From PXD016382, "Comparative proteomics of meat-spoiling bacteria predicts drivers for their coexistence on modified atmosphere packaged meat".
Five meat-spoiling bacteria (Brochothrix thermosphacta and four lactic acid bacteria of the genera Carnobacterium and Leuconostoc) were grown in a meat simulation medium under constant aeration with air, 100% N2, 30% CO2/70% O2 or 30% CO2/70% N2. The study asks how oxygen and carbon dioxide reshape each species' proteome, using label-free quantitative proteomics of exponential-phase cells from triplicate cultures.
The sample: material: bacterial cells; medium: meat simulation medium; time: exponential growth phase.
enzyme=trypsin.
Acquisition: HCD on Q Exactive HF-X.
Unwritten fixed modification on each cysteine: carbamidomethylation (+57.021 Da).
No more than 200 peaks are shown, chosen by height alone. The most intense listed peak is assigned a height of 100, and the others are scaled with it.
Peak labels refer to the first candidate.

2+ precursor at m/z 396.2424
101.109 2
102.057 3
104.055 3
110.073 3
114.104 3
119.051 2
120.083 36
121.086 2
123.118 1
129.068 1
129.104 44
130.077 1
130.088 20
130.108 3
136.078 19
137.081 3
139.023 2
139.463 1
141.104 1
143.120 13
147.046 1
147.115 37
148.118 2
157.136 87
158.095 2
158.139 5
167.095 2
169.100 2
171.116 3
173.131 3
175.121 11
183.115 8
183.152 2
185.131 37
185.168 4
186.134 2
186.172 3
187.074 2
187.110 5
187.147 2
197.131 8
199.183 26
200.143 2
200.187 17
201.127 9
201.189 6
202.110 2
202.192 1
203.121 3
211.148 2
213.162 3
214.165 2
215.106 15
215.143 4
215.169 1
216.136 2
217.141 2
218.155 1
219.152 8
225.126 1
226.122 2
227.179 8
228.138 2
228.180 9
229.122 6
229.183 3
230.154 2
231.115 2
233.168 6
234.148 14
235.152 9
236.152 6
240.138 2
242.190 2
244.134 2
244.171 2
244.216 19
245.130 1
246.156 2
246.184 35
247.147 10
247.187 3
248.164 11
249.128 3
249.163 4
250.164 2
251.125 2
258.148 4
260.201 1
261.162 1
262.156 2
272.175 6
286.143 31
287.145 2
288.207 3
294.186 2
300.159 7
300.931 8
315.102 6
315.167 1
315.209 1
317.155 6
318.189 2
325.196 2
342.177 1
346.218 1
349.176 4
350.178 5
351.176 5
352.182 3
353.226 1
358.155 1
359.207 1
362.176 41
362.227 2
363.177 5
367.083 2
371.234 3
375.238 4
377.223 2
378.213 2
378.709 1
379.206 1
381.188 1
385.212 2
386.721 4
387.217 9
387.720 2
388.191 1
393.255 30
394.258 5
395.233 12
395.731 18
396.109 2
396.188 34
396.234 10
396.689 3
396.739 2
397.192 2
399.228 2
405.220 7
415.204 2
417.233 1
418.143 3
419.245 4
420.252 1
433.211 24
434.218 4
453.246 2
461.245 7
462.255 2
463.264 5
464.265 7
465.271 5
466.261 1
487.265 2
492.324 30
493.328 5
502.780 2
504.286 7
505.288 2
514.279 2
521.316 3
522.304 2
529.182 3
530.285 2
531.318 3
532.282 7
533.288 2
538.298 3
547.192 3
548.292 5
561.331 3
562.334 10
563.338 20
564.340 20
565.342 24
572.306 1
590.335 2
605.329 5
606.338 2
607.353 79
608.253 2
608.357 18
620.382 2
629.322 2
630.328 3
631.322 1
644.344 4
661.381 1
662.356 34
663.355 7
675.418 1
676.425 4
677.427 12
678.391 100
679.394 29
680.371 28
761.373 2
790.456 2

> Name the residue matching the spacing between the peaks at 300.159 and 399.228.
Gap: 99.069 | Match: valine (V) | Residue mass: 99.068

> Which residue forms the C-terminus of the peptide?
Lysine, i.e. K.

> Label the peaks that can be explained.
147.115: y1 +K | 246.184: y2 +V | 393.255: y3 +F | 492.324: y4 +V | 607.353: y5 +D | 678.391: y6 +A | 185.131: b2 +LA | 300.159: b3 +D | 399.228: b4 +V | 129.104: y1-H2O | 130.088: y1-NH3 | 157.136: a2 | 371.234: a4 | 187.074: int AD | 187.110: int DV-CO | 215.106: int DV | 219.152: int VF-CO | 247.147: int VF | 286.143: int ADV | 346.218: int VFV | 362.176: int DVF | 433.211: int ADVF | 461.245: int DVFV | 101.109: Imm-K | 120.083: Imm-F | 121.086: Imm-F iso1 | 130.108: y1-H2O iso1 | 148.118: y1 iso1 | 158.139: a2 iso1 | 186.134: b2 iso1 | 247.187: y2 iso1 | 287.145: int ADV iso1 | 363.177: int DVF iso1 | 394.258: y3 iso1 | 434.218: int ADVF iso1 | 493.328: y4 iso1 | 608.357: y5 iso1 | 679.394: y6 iso1

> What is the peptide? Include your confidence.
LADVFVK
Estimated confidence: near certain
Close rivals: none close